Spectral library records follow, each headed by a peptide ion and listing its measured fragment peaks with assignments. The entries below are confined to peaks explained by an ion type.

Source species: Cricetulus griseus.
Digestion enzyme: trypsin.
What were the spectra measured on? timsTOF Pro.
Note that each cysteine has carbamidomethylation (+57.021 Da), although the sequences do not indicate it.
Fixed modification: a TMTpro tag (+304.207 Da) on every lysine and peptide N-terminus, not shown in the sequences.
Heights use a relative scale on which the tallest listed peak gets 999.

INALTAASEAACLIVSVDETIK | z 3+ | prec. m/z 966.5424
217.083	70	int(SE)
232.076	39	int(AC)
288.119	30	int(ASE)
345.160	32	int(ACL)
387.208	34	int(CLI)
401.201	57	int(VSVD)
451.319	305	y1
564.402	156	y2
589.336	30	y8-NH3++
665.451	153	y3
716.459	160	b4
794.491	133	y4
800.494	80	b5-NH3
817.508	233	b5
870.536	133	b6-H2O
888.551	178	b6
891.514	48	y5-H2O
909.518	459	y5
959.577	406	b7
1008.593	169	y6
1028.609	186	b8-H2O
1046.607	108	b8
1077.612	26	y7-H2O
1095.620	487	y7
1157.648	417	b9-H2O
1175.667	232	b9
1194.691	296	y8
1228.682	148	b10-H2O
1246.697	999	b10
1477.756	284	b12
Confidence: confident

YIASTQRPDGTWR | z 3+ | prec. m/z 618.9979
136.077	999	imm Y
159.092	824	imm W
175.118	216	y1
344.172	26	y2-NH3
345.154	63	int(GTW)
440.282	60	a1
468.277	123	b1
519.266	302	y4
581.361	91	b2
634.292	46	y5
652.398	83	b3
714.320	72	y6-NH3
731.345	296	y6
739.427	36	b4
870.422	94	y7-NH3
998.482	45	y8-NH3
1099.526	26	y9-NH3
1186.561	73	y10-NH3
1257.601	111	y11-NH3
1274.605	48	y11
1370.682	41	y12-NH3
1387.709	51	y12
1393.718	70	b10
1466.788	68	a11
1494.778	38	b11
1854.982	207	parent
Confidence: confident